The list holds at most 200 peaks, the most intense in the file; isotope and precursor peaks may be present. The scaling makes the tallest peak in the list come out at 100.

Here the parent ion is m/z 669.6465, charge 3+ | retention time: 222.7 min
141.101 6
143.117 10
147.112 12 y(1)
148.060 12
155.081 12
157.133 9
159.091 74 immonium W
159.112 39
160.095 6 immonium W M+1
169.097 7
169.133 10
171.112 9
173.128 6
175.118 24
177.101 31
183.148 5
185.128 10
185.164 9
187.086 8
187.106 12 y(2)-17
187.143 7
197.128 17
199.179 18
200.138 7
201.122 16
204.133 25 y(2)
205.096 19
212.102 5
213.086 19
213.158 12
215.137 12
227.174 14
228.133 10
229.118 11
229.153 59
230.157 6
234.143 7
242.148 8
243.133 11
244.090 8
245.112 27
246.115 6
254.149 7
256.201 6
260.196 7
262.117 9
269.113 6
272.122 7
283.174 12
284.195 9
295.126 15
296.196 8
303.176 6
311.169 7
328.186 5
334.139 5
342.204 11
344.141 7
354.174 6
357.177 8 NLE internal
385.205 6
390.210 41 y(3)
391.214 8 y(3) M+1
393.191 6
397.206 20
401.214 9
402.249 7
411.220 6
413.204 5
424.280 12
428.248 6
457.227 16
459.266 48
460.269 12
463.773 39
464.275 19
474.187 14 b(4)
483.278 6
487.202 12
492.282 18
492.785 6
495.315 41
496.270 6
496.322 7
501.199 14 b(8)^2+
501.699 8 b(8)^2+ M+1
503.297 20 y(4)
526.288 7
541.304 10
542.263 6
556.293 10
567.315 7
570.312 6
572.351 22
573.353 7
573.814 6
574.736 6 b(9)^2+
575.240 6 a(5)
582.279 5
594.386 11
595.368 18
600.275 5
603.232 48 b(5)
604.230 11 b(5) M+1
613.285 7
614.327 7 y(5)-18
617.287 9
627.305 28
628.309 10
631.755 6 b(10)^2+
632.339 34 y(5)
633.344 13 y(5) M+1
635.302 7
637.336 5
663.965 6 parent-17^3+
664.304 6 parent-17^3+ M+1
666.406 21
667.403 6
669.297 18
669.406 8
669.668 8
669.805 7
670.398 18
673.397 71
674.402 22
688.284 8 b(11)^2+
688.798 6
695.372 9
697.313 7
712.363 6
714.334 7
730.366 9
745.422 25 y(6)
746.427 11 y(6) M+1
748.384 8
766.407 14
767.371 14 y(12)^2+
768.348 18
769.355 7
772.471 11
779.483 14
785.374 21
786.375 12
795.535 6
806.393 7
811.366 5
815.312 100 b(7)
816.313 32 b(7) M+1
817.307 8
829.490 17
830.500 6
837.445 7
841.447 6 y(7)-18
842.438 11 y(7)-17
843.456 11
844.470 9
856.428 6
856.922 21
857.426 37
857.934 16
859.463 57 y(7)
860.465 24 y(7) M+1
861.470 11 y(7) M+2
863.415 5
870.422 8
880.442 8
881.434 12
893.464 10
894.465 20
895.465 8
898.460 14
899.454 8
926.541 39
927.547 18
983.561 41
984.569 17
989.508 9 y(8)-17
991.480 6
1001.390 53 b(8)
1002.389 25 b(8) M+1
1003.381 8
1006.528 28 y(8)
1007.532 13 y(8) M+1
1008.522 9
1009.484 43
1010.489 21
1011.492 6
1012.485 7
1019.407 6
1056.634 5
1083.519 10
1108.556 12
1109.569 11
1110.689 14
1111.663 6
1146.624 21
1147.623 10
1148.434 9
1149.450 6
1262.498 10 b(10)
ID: SRDDEPDWFNLEIWGK 99%
Modifications: none | Calculated mass: 2005.9170 Da | Precursor mass error: +0.3 ppm | Matched intensity: 29% | Bonds covered: 11 of 15 | Neutral mass: 2005.918 Da

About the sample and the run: The sample: organism: Synechococcus; treatment: cyanophage infection. The peptides result from digestion with trypsin. For these measurements the instrument was Q Exactive and fragmentation was done by HCD.